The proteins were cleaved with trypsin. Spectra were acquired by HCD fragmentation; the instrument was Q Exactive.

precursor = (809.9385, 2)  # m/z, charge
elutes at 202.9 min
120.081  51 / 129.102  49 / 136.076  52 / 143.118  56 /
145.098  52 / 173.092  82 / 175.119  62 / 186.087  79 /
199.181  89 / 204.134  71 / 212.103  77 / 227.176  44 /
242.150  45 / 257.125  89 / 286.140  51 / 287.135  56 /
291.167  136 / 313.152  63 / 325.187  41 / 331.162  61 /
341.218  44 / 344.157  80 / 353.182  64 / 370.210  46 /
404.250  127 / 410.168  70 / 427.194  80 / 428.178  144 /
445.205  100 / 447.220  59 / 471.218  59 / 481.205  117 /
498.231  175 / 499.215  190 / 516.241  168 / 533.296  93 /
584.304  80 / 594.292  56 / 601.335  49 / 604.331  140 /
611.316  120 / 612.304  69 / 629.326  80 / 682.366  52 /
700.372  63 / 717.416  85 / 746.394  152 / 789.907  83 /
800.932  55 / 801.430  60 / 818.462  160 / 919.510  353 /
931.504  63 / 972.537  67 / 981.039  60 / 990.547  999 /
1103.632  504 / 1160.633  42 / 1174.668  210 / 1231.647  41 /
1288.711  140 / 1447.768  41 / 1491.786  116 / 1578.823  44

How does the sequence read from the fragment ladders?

A precursor at m/z 809.9385 with charge 2+ means a neutral mass of 1617.862 Da.

y ladder (C-terminus first), start = water + proton (19.018):
y2 204.134: +185.116 = a gap that could be G + K
y3 291.167: +87.033 = S
y4 404.250: +113.083 = L/I
y5 533.296: +129.046 = E
y6 604.331: +71.035 = A
y7 717.416: +113.085 = L/I
y8 818.462: +101.046 = T
y9 919.510: +101.048 = T
y10 990.547: +71.037 = A
y11 1103.632: +113.085 = L/I
y12 1174.668: +71.036 = A
y13 1288.711: +114.043 = N
From the last y ion up to MH+: 330.16 = a gap that this step does not resolve

b series, read from the N-terminus, beginning at a proton (1.007):
b2 173.092: +172.085 = a gap that could be A + T
b4 331.162: +158.070 = a gap that could be A + S, or G + T
b5 445.205: +114.043 = N
b6 516.241: +71.036 = A
b7 629.326: +113.085 = L/I

Putting the steps together: <172.085><158.070>NALATTLAELS<185.116>. This is not a full sequence. L stands for leucine or isoleucine, which have the same mass.

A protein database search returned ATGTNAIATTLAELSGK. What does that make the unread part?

172.085 = AT (calculated 172.085)
158.070 = GT (calculated 158.069)
185.116 = GK (calculated 185.116)
Whole peptide: calculated 1617.857 Da, measured 1617.862.

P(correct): 0.99
Identified fragments: y2 = 204.134 | y3 = 291.167 | y4 = 404.250 | y5 = 533.296 | y6 = 604.331 | y7 = 717.416 | y8 = 818.462 | y9 = 919.510 | y10 = 990.547 | y11 = 1103.632 | y12 = 1174.668 | y13 = 1288.711 | b2 = 173.092 | b4 = 331.162 | b5 = 445.205 | b6 = 516.241 | b7 = 629.326 | y1-H2O = 129.102 | y10-H2O = 972.537 | b3-H2O = 212.103 | b4-H2O = 313.152 | b5-H2O = 427.194 | b5-NH3 = 428.178 | b6-H2O = 498.231 | b6-NH3 = 499.215 | b7-H2O = 611.316 | b7-NH3 = 612.304 | a2 = 145.098 | a7 = 601.335 | parent-H2O^2 = 800.932 | parent-NH3^2 = 801.430 | internal NA = 186.087 | internal TNA = 287.135 | internal GTNA = 344.157 | internal NAIA = 370.210